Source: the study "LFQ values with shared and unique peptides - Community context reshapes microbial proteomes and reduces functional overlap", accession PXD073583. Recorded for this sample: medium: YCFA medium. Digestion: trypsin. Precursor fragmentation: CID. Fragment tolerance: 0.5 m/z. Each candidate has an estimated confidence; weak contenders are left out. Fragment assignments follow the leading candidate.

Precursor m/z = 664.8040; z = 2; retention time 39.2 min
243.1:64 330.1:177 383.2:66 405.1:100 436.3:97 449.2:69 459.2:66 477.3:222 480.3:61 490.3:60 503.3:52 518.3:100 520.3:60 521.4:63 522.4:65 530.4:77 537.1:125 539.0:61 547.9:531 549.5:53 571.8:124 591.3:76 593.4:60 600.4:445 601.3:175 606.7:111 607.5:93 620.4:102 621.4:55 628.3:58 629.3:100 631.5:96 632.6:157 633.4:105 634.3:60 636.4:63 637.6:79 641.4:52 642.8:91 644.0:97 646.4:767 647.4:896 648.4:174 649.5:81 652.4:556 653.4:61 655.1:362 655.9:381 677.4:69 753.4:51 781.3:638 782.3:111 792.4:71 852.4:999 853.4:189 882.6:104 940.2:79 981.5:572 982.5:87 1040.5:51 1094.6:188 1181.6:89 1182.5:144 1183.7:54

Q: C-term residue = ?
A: Lysine, i.e. K.

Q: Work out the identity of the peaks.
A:
436.3 y4
652.4 y6
781.3 y7
852.4 y8
981.5 y9
1094.6 y10
547.9 y10²⁺
1181.6 y11
591.3 y11²⁺
477.3 b4
677.4 b6
792.4 b7
1040.5 b9
1182.5 b11
330.1 b3-H2O
459.2 b4-H2O
530.4 b5-H2O
449.2 a4
655.9 prec-H2O²⁺
653.4 y6+i
782.3 y7+i
853.4 y8+i
982.5 y9+i
1183.7 b11+i

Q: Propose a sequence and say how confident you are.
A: FSLEAEDTM[Oxidation]AAK, 0.99

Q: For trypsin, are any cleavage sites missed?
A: None were missed.